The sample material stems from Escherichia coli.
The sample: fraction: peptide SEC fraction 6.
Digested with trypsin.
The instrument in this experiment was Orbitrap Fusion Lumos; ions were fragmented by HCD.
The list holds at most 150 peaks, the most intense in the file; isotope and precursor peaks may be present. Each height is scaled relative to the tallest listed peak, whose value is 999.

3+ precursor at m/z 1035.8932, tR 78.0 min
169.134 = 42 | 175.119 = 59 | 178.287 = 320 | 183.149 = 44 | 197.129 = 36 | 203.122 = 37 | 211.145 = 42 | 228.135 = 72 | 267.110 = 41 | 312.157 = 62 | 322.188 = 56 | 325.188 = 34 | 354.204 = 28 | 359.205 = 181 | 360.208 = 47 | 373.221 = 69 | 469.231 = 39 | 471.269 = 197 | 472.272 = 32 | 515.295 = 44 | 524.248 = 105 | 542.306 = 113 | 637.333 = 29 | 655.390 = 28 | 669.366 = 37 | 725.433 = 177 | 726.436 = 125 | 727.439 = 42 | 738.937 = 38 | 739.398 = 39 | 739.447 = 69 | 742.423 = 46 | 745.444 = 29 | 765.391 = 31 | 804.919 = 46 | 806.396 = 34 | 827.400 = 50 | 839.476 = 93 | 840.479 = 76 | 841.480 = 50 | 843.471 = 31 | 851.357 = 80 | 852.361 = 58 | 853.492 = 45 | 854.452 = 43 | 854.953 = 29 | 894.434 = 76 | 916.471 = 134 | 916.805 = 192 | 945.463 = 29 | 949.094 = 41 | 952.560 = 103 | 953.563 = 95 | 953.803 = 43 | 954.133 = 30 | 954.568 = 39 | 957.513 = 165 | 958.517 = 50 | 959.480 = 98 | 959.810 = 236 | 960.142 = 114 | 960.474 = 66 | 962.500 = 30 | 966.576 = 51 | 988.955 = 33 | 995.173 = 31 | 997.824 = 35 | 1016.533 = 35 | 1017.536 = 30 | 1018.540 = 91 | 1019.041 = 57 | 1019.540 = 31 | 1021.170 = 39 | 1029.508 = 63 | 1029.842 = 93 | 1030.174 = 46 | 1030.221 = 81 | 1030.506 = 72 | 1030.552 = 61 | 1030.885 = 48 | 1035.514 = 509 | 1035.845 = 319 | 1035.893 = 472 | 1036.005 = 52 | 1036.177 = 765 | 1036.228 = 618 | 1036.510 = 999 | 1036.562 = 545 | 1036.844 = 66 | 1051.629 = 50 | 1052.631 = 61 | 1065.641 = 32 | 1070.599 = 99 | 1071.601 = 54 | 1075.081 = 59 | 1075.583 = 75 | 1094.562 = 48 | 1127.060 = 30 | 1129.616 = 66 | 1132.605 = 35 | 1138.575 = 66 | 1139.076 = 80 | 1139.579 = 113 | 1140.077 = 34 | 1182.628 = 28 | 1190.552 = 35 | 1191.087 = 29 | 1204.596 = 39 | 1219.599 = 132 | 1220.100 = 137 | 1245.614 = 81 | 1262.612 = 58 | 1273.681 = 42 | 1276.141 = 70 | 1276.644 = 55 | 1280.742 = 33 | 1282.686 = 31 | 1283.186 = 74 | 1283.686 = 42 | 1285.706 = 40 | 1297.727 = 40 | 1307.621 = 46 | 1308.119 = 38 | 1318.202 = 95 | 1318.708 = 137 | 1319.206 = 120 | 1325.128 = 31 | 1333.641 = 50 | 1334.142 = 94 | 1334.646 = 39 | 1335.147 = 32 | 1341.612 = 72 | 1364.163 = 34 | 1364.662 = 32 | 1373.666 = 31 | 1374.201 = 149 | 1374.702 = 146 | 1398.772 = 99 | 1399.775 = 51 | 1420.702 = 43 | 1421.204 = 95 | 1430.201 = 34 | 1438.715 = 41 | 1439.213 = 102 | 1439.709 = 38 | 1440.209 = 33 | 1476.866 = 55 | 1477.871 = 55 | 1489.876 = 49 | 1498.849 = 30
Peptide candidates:
1) HKAPTDLSLMVLGNMVTNLINTSIAPAQR - probable, 90%
PTMs: none
Molecular formula: C134H229N39O41S2
Monoisotopic mass: 3104.6475 Da
Precursor error: +3.3 ppm
Share of listed intensity explained: 29%
Cleavages seen: 13 of 28
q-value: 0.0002
Organism: Escherichia coli
Precursor neutral mass: 3104.658 Da
Explained peaks:
| m/z | ion |
|---|---|
| 175.12 | y1 |
| 471.27 | y4 |
| 472.27 | y4 M+1 |
| 542.31 | y5 |
| 655.39 | y6 |
| 739.40 | b14++ |
| 742.42 | y7 |
| 804.92 | b15++ |
| 843.47 | y8 |
| 854.45 | b16++ |
| 854.95 | b16++ M+1 |
| 957.51 | y9 |
| 958.52 | y9 M+1 |
| 1018.54 | b19++ |
| 1019.04 | b19++ M+1 |
| 1019.54 | b19++ M+2 |
| 1030.22 | prec-NH3+++ |
| 1030.55 | prec-NH3+++ M+1 |
| 1030.89 | prec-NH3+++ M+2 |
| 1035.89 | prec+++ |
| 1036.23 | prec+++ M+1 |
| 1036.56 | prec+++ M+2 |
| 1070.60 | y10 |
| 1071.60 | y10 M+1 |
| 1075.08 | b20++ |
| 1075.58 | b20++ M+1 |
| 1094.56 | b10 |
| 1182.63 | b22++ |
| 1273.68 | b24-H2O++ |
| 1282.69 | b24++ |
| 1283.19 | b24++ M+1 |
| 1283.69 | b24++ M+2 |
| 1297.73 | y12 |
| 1318.20 | b25++ |
| 1318.71 | b25++ M+1 |
| 1319.21 | b25++ M+2 |
| 1398.77 | y13 |
| 1399.78 | y13 M+1 |